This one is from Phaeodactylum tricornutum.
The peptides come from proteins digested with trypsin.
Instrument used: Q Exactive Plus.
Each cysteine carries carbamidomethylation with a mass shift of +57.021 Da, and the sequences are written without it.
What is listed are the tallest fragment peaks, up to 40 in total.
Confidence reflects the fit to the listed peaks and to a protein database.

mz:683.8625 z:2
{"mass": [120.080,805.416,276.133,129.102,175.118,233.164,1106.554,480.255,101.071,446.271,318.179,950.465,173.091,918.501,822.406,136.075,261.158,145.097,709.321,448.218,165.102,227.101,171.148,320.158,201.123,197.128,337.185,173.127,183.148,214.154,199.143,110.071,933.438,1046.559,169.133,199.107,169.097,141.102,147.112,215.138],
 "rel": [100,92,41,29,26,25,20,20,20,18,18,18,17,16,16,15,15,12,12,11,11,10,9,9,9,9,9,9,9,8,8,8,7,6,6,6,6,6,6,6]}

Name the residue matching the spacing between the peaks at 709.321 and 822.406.
The gap amounts to 113.085; the matching residue is leucine or isoleucine (L/I) at residue mass 113.084.

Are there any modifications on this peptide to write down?
No.

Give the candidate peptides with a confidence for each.
- LFGVQLNDGFTR	99%

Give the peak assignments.
120.080 -> immonium F, 175.118 -> y1, 233.164 -> a2, 1106.554 -> y10, 480.255 -> y4, 101.071 -> immonium Q, 318.179 -> b3, 950.465 -> y8, 822.406 -> y7, 261.158 -> b2, 709.321 -> y6, 933.438 -> y8-NH3

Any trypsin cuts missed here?
It has none.

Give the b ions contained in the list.
b2 and b3.

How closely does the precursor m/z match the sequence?
The expected m/z is 683.8593, making the error +4.6 ppm.

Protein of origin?
Ribokinase (PTTT1_LOCUS53960, A0A8J9SY54), residues 605 to 616.